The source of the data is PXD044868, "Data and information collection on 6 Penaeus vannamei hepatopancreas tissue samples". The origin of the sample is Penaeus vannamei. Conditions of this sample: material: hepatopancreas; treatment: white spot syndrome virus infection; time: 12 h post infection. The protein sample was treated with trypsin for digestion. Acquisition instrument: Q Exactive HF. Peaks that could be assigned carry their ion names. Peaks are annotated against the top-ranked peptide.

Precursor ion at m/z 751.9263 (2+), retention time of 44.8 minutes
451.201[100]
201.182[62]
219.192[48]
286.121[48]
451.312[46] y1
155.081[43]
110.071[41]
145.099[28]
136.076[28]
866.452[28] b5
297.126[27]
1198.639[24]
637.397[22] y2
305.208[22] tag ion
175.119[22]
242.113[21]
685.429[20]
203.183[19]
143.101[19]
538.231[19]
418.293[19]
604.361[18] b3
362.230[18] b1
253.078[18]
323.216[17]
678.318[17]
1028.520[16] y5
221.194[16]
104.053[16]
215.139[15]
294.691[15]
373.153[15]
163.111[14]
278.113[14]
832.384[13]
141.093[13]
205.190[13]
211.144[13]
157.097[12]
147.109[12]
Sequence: [+304.2054]-GLEFDWK[+304.2054] - 90%
Modifications: an iTRAQ 8-plex tag on the N-terminus and an iTRAQ 8-plex tag on K7 | Molecular formula: C57[13C]14H107N15[15N]2O18 | Calculated mass: 1501.8390 Da | Precursor error: -0.7 ppm | Explained intensity: 17% | Cleavages seen: 5 of 6